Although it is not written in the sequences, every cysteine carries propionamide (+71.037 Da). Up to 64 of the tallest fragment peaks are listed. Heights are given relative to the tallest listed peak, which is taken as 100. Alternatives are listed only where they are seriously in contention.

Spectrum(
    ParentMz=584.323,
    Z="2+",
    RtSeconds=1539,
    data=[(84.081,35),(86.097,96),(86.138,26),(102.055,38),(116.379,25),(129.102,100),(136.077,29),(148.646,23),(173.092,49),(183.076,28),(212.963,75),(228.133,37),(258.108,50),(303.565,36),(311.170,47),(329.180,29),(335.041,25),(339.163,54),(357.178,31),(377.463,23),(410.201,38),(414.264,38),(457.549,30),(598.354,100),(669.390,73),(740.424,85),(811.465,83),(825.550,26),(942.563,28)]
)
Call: EAGVAAAPSPAVK
Reliability: firm, 99%
Modified residues: none
Elemental formula: C51H86N14O17
Theoretical neutral mass: 1166.6295 Da
Explained intensity: 65%
Bond coverage: 5 of 12
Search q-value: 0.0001
Protein's organism: Bos taurus
Observed mass: 1166.631 Da
Fragment matches:
598.354,y6
669.390,y7
740.424,y8
811.465,y9
258.108,b3
357.178,b4
129.102,y1-H2O
183.076,b2-H2O
339.163,b4-H2O
410.201,b5-H2O
102.055,a1
173.092,a2
329.180,a4
228.133,internal AGV
311.170,internal AAAP
84.081,immonium K-NH3

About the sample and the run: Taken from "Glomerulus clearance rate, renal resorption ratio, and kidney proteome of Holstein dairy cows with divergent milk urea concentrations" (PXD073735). This sample is of Bos taurus origin. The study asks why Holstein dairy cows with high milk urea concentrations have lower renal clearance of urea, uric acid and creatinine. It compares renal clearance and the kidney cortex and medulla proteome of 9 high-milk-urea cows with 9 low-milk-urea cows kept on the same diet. Recorded for this sample: strain: German Holstein; material: kidney cortex and medulla; medium: total mixed ration, 15% crude protein. Protein digestion was performed with trypsin. Instrument: Q Exactive HF.